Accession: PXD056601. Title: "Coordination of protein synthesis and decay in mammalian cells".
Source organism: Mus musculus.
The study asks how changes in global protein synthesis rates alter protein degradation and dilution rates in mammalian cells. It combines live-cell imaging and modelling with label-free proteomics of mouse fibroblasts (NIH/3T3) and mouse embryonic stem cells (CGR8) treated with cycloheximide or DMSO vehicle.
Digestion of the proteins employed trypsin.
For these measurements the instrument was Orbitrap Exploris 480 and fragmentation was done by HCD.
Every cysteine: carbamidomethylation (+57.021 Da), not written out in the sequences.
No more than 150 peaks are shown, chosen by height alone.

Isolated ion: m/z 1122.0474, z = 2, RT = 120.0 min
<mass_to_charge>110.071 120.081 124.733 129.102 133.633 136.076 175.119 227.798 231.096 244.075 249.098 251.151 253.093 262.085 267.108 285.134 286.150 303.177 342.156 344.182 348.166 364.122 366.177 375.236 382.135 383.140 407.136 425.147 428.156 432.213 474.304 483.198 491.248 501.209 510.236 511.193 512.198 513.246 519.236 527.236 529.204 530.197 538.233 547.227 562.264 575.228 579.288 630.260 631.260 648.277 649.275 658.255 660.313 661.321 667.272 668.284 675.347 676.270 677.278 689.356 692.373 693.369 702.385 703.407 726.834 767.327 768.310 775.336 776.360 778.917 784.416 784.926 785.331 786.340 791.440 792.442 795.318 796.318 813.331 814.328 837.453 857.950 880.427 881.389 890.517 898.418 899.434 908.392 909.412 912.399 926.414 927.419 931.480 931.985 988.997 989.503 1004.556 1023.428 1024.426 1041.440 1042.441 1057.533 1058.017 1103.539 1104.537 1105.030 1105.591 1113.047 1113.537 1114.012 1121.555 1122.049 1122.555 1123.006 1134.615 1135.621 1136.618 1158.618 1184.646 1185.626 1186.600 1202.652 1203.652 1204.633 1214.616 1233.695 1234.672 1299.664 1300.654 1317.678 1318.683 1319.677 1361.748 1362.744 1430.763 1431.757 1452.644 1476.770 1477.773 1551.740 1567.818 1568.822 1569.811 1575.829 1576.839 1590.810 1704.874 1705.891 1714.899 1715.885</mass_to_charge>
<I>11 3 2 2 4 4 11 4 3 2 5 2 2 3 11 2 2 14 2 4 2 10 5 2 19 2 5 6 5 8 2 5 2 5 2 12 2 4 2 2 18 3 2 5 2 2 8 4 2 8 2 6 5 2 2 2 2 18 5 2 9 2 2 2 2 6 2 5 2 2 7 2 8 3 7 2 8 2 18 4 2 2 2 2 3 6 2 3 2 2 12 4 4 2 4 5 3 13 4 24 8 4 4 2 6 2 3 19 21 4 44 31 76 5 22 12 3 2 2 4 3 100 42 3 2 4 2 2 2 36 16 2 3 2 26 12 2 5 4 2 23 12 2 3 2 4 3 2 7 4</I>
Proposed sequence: EHDFFHLDPTNVVLFEQR
Match confidence: 99%
Modified residues: none; Elemental formula: C103H147N27O30; Monoisotopic mass: 2242.0807 Da; Mass error: -0.2 ppm; Intensity explained: 72%; Protein: UDP-N-acetylhexosamine pyrophosphorylase-like protein 1 (Uap1l1, Q3TW96); Taxon: Mus musculus; Measured neutral mass: 2242.080 Da
Identified fragments: 175.119 [y1] | 303.177 [y2] | 579.288 [y4] | 692.373 [y5] | 791.440 [y6] | 890.517 [y7] | 1004.556 [y8] | 1105.591 [y9] | 1202.652 [y10] | 1317.678 [y11] | 1430.763 [y12] | 1567.818 [y13] | 784.416 [y13(2+)] | 1714.899 [y14] | 857.950 [y14(2+)] | 931.480 [y15(2+)] | 988.997 [y16(2+)] | 1057.533 [y17(2+)] | 267.108 [b2] | 382.135 [b3] | 529.204 [b4] | 676.270 [b5] | 813.331 [b6] | 926.414 [b7] | 1041.440 [b8] | 1452.644 [b12] | 726.834 [b12(2+)] | 776.360 [b13(2+)] | 286.150 [y2-NH3] | 562.264 [y4-NH3] | 675.347 [y5-NH3] | 1184.646 [y10-H2O] | 1185.626 [y10-NH3] | 1299.664 [y11-H2O] | 1300.654 [y11-NH3] | 249.098 [b2-H2O] | 364.122 [b3-H2O] | 511.193 [b4-H2O] | 658.255 [b5-H2O] | 795.318 [b6-H2O] | 1023.428 [b8-H2O] | 668.284 [b11-H2O(2+)] | 501.209 [a4] | 648.277 [a5] | 785.331 [a6] | 898.418 [a7] | 1113.047 [prec-H2O(2+)] | 1122.049 [prec(2+)] | 251.151 [internal-HL] | 253.093 [internal-HD] | 285.134 [internal-FH] | 366.177 [internal-HLD] | 513.246 [internal-FHLD] | 547.227 [internal-HDFF] | 110.071 [H immonium] | 120.081 [F immonium] | 383.140 [b3 iso1] | 512.198 [b4-H2O iso1] | 649.275 [a5 iso1] | 677.278 [b5 iso1] | 786.340 [a6 iso1] | 792.442 [y6 iso1] | 796.318 [b6-H2O iso1] | 814.328 [b6 iso1] | 927.419 [b7 iso1] | 931.985 [y15(2+) iso1] | 989.503 [y16(2+) iso1] | 1024.426 [b8-H2O iso1] | 1042.441 [b8 iso1] | 1122.555 [prec(2+) iso1] | 1203.652 [y10 iso1] | 1318.683 [y11 iso1] | 1319.677 [y11 iso2] | 1431.757 [y12 iso1] | 1568.822 [y13 iso1]